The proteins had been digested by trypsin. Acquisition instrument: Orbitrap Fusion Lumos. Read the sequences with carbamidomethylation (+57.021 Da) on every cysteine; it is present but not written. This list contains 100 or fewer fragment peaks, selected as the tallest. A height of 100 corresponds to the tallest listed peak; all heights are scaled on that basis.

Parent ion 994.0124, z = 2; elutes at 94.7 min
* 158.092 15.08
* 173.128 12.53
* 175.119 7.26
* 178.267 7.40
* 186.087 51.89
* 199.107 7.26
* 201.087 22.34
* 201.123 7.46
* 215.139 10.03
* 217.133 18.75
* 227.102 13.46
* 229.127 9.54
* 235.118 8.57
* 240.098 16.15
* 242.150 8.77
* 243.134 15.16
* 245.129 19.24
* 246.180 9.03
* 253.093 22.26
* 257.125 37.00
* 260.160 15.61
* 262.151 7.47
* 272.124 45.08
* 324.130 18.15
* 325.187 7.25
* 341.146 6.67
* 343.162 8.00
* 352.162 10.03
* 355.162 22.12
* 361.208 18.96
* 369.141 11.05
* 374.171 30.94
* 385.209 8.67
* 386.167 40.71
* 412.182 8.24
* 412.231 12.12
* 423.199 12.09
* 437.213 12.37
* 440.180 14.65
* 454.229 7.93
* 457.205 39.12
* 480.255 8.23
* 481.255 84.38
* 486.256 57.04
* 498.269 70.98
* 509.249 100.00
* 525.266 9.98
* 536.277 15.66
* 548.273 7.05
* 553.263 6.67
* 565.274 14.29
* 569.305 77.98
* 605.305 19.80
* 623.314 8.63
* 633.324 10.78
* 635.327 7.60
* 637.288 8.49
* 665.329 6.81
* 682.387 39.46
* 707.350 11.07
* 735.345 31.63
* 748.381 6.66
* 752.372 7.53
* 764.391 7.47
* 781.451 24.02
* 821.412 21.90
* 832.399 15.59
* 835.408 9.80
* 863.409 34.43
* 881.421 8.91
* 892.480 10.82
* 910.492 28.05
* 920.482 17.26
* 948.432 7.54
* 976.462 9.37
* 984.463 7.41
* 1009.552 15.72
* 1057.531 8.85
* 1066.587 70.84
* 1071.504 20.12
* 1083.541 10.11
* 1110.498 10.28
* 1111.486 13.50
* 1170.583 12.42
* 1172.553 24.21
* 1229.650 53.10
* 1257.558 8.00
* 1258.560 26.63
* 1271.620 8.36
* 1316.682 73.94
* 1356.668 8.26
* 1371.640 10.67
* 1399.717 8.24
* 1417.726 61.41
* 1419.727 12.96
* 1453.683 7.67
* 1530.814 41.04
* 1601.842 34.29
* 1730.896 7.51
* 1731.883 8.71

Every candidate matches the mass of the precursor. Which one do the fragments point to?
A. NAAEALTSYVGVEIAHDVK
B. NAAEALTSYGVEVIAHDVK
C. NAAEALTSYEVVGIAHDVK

NAAEALTSYGVEVIAHDVK, choice B. The counts of b and y ions that match are 17 for A, 19 for B and 16 for C.

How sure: confident, 99%
Interpreted peaks: a2 at 158.092 | b2 at 186.087 | internal AE at 201.087 | internal LT at 215.139 | a3 at 229.127 | b3-17 at 240.098 | y2 at 246.180 | internal HD at 253.093 | b3 at 257.125 | internal AAE at 272.124 | internal AHD at 324.130 | internal AAEA at 343.162 | internal HDV at 352.162 | y3 at 361.208 | b4-17 at 369.141 | internal AEAL at 385.209 | b4 at 386.167 | internal AHDV at 423.199 | internal IAHD at 437.213 | b5-17 at 440.180 | b5 at 457.205 | y4-18 at 480.255 | y4 at 498.269 | b6-17 at 553.263 | y5 at 569.305 | y6 at 682.387 | y7 at 781.451 | y8-18 at 892.480 | y8 at 910.492 | y9 at 1009.552 | y10 at 1066.587 | y11 at 1229.650 | y12 at 1316.682 | y13-18 at 1399.717 | y13 at 1417.726 | y14 at 1530.814 | y15 at 1601.842 | y16 at 1730.896